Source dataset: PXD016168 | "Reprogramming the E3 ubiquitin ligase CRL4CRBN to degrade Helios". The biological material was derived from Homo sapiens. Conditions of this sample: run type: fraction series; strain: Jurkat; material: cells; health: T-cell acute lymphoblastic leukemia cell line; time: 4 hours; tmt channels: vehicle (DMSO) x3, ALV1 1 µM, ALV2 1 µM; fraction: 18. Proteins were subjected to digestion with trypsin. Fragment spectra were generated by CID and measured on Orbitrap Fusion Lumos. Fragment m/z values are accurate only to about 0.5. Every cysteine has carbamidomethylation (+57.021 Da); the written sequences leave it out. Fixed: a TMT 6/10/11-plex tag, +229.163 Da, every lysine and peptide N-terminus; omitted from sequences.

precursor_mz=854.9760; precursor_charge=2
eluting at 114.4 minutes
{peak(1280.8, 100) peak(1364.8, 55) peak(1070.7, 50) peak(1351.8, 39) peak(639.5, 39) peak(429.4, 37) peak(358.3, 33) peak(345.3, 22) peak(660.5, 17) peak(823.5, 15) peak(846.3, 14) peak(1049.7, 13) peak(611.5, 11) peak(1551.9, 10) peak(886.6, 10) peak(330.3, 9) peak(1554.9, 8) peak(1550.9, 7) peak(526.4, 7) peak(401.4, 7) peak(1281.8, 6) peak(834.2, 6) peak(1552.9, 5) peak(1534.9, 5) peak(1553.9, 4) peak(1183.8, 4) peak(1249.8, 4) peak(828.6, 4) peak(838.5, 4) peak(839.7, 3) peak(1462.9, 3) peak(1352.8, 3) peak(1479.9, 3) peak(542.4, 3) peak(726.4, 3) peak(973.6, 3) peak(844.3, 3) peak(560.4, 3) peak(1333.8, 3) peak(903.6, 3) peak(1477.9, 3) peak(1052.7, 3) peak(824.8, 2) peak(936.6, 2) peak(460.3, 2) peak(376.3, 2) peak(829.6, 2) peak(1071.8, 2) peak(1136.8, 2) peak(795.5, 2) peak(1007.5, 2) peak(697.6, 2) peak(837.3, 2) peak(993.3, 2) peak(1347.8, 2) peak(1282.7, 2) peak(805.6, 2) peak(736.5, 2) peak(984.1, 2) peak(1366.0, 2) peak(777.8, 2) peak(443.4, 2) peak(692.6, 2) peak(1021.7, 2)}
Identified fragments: 345.3: y3 +LGR, 460.3: y4 +D, 660.5: y6 +SL, 886.6: y8 +PE, 973.6: y9 +S, 1070.7: y10 +P, 1183.8: y11 +L, 1280.8: y12 +P, 1351.8: y13 +A, 358.3: b1 +Q, 429.4: b2 +A, 526.4: b3 +P, 639.5: b4 +L, 736.5: b5 +P, 823.5: b6 +S, 1049.7: b8 +PE, 1136.8: b9 +S, 1249.8: b10 +L, 1364.8: b11 +D, 1477.9: b12 +L, 1534.9: b13 +G, 1052.7: y10-H2O, 1333.8: y13-H2O, 903.6: b7-NH3, 330.3: a1, 401.4: a2, 611.5: a4, 846.3: precursor-H2O 2+, 1071.8: y10 13C, 1281.8: y12 13C, 1352.8: y13 13C
Candidate: QAPLPSPESLDLGR
Match confidence: 0.99
Molecular formula: C72[13C]4H126N19[15N]O24
Mass error: +0.9 ppm
Intensity explained: 84%
Protein's organism: Homo sapiens
Neutral mass: 1707.937 Da
Order not fixed by the main ion series: P7-E8